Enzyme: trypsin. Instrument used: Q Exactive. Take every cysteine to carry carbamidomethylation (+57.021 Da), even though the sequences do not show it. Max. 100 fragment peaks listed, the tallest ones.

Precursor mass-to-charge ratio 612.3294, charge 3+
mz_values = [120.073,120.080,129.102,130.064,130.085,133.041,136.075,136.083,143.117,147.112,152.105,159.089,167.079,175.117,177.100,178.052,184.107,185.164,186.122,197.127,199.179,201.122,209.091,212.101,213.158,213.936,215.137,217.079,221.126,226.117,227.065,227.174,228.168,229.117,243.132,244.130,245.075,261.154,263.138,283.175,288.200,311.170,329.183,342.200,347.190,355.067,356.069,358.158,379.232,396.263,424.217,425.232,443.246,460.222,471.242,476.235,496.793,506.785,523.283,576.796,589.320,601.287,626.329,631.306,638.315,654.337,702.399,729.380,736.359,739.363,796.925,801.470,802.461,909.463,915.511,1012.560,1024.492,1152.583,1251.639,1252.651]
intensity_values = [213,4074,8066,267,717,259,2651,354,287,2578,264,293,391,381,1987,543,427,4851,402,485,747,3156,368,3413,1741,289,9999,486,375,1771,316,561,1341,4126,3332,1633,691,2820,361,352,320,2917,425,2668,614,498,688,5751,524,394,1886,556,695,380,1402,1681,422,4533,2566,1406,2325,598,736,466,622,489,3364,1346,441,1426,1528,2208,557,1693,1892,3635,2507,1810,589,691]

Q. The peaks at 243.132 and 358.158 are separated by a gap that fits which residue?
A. Difference 115.026, in line with aspartate (D) (residue mass 115.027).

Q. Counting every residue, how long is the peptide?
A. Length: 16 residues.

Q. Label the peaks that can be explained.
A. 147.112 [y1], 261.154 [y2], 424.217 [y3], 523.283 [y4], 638.315 [y5], 739.363 [y6], 909.463 [y8], 1024.492 [y9], 1152.583 [y10], 576.796 [y10^2], 626.329 [y11^2], 796.925 [y14^2], 243.132 [b2], 358.158 [b3], 471.242 [b4], 129.102 [y1-18], 130.085 [y1-17], 244.130 [y2-17], 215.137 [a2], 443.246 [a4], 342.200 [int(DLI)], 136.075 [imm. Y]

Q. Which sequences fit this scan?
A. LEDLIVKDGLTDVYNK
ID confidence: 99%
Other contenders: none found

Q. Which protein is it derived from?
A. Acetyl-CoA acetyltransferase, mitochondrial (ACAT1, P24752, Homo sapiens), residues 175 to 190; number of other genes with the same peptide: 1.

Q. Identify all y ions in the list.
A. y1, y2, y3, y4, y5, y6, y8, y9, y10, y11 and y14.